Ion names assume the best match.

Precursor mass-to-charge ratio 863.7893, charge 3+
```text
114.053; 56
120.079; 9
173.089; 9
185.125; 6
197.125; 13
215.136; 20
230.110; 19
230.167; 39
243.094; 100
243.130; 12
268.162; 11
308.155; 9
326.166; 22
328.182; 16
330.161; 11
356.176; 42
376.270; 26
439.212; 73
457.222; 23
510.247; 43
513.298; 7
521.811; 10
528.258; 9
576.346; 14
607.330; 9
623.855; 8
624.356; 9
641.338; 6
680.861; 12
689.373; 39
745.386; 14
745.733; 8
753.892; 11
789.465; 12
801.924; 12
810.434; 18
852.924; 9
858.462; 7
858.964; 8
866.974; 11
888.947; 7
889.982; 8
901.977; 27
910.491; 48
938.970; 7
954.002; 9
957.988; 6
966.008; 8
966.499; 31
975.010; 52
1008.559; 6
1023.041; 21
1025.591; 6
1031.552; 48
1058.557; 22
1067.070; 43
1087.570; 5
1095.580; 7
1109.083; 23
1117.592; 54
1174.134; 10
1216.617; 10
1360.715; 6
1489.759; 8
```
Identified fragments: 376.270 y(1) +K[TMT6plex], 576.346 y(3) +AE, 789.465 y(5) +GR, 521.811 y(7)++ +PR, 623.855 y(9)++ +GF, 689.373 y(10)++ +M, 753.892 y(11)++ +E, 810.434 y(12)++ +I, 866.974 y(13)++ +L, 910.491 y(14)++ +S, 975.010 y(15)++ +E, 1031.552 y(16)++ +L, 1067.070 y(17)++ +A, 1117.592 y(18)++ +T, 1174.134 y(19)++ +L, 114.053 b(1) +[Acetyl]-A, 243.094 b(2) +E, 356.176 b(3) +L, 457.222 b(4) +T, 528.258 b(5) +A, 641.338 b(6) +L, 1025.591 y(7)-NH3, 513.298 y(7)-NH3++, 1360.715 y(10)-NH3, 680.861 y(10)-NH3++, 1489.759 y(11)-NH3, 745.386 y(11)-NH3++, 801.924 y(12)-NH3++, 858.462 y(13)-NH3++, 901.977 y(14)-NH3++, 966.008 y(15)-H2O++, 966.499 y(15)-NH3++, 1023.041 y(16)-NH3++, 1058.557 y(17)-NH3++, 1109.083 y(18)-NH3++, 439.212 b(4)-H2O, 510.247 b(5)-H2O, 328.182 a(3), 173.089 int(TA), 185.125 int(AL), 197.125 int(LT-H2O), 215.136 int(LT), 243.130 int(EL), 330.161 int(LES), 120.079 Imm-F, 230.167 intact tag, 624.356 y(9)++ iso1, 858.964 y(13)-NH3++ iso1
Possible peptides:
- [Acetyl]-AELTALESLIEMGFPRGRAEK[TMT6plex] (confidence 99%)
Mods: acetylation on the N-terminus and a TMT 6/10/11-plex tag on K21
Formula: C111[13C]4H190N29[15N]O35S
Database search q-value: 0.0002
Source protein: UBX domain-containing protein 1 (Ubxn1, Q922Y1)
Position in protein: 2-22
Organism: Mus musculus
Residues whose order the peaks leave open: G13-F14, P15-R16, G17-R18, A19-E20

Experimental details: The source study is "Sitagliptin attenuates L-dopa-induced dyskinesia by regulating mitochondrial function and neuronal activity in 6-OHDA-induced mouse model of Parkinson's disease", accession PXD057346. The sample was sourced from Mus musculus. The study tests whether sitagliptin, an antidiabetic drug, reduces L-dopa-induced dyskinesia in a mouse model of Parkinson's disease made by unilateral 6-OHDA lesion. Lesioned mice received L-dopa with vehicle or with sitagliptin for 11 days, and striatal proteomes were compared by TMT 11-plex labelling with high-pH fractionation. Striatal proteins digested on S-Trap with trypsin/LysC, TMT 11-plex labelled, pooled, high-pH reversed-phase fractionated into 24 fractions; nanoLC on C18 with Orbitrap Exploris 240 plus FAIMS Pro (CV -45/-60), HCD MS/MS. Sample details: run type: fraction series; material: striatum; mixed conditions: vehicle + L-dopa and sitagliptin + L-dopa; fraction: fraction 11. Digestion protease: trypsin. Which instrument and fragmentation? Orbitrap Exploris 240 and HCD.